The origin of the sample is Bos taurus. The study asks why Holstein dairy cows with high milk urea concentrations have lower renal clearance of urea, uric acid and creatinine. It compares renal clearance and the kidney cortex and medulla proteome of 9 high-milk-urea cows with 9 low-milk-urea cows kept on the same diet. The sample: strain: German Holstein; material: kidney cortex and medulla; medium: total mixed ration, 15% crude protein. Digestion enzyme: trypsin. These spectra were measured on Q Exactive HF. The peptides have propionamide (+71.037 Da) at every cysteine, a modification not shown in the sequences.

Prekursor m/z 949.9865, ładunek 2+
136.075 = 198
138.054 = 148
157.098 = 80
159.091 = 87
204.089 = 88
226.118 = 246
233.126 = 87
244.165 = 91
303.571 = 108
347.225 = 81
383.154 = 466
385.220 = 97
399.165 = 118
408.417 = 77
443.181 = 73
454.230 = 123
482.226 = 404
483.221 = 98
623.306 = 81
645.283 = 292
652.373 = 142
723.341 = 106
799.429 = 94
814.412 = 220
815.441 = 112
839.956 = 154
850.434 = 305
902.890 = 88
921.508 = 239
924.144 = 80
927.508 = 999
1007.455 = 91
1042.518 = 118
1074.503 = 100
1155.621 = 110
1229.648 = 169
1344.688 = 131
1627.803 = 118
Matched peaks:
- y3 +LSK, 347.225
- y8, 927.508
- y10 +LD, 1155.621
- b3 +(+27.99)-EPQ, 383.154
- b4 +V, 482.226
- b5 +Y, 645.283
- a4, 454.230
- immonium Y, 136.075
Peptide candidates:
#1 (+27.99)-EPQVYVLDPPKEELSK (prob. 40%)
Measured neutral mass: 1897.958 Da